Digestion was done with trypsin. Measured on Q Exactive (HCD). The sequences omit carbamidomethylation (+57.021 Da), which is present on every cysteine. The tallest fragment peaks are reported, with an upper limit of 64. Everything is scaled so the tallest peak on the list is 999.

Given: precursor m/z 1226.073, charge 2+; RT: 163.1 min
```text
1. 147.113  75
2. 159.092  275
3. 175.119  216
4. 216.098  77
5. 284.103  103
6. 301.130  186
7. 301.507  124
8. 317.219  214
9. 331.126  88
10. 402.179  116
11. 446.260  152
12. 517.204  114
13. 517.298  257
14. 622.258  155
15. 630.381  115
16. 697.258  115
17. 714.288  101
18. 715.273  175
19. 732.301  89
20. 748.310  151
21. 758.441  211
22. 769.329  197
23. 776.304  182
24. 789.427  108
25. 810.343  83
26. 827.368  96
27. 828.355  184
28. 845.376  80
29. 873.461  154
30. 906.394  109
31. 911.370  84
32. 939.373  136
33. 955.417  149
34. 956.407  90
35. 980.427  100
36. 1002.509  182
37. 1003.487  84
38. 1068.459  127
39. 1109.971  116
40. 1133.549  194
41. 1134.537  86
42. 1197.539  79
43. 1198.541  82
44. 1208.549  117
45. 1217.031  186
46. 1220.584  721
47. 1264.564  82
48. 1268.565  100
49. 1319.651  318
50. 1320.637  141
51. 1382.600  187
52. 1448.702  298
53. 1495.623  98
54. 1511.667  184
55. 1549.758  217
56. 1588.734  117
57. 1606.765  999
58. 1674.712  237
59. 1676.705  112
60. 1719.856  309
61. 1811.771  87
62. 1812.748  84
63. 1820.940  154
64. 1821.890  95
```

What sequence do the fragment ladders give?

In neutral form, the 2+ precursor at m/z 1226.073 has a mass of 2450.131 Da.

y ions: C-terminus first, starting mass water plus a proton (19.018):
y1 147.113: +128.095 = K
y3 317.219: +170.106 = a mass that would fit A + V, or G + L/I
y4 446.260: +129.041 = E
y5 517.298: +71.038 = A
y6 630.381: +113.083 = L/I
y7 758.441: +128.060 = Q
y8 873.461: +115.020 = D
y9 1002.509: +129.048 = E
y10 1133.549: +131.040 = M
y11 1220.584: +87.035 = S
y12 1319.651: +99.067 = V
y13 1448.702: +129.051 = E
y14 1549.758: +101.056 = T
y15 1606.765: +57.007 = G
y16 1719.856: +113.091 = L/I
Step from the last y ion to MH+: 731.28 = an open gap

b series read N-terminus first; origin at a proton (1.007):
b2 301.130: +300.123 = a mass that would fit H + Y, or N + W
b3 402.179: +101.049 = T
b4 517.204: +115.025 = D
b6 732.301: +215.097 = a mass that would fit N + T, or Q + S
b7 845.376: +113.075 = L/I

The steps fix <300.123>TD<215.097>LGTEVSMEDQLAE<170.106>K, where a mass stands for residues that they leave open. I and L are not distinguished.

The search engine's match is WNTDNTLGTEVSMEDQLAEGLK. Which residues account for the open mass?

- WN: calculated 300.122, observed 300.123
- NT: calculated 215.091, observed 215.097
- GL: calculated 170.106, observed 170.106
The whole peptide comes to 2450.127 Da, against 2450.131 measured.

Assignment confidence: very high
Fragment matches:
m/z 147.113: y1+
m/z 159.092: imm(W)
m/z 216.098: int(NT)
m/z 284.103: b2-NH3+
m/z 301.130: b2+
m/z 317.219: y3+
m/z 331.126: int(NTD)
m/z 402.179: b3+
m/z 446.260: y4+
m/z 517.204: b4+
m/z 517.298: y5+
m/z 630.381: y6+
m/z 714.288: b6-H2O+
m/z 715.273: b6-NH3+
m/z 732.301: b6+
m/z 758.441: y7+
m/z 827.368: b7-H2O+
m/z 828.355: b7-NH3+
m/z 845.376: b7+
m/z 873.461: y8+
m/z 1002.509: y9+
m/z 1133.549: y10+
m/z 1220.584: y11+
m/z 1319.651: y12+
m/z 1448.702: y13+
m/z 1549.758: y14+
m/z 1588.734: y15-H2O+
m/z 1606.765: y15+
m/z 1719.856: y16+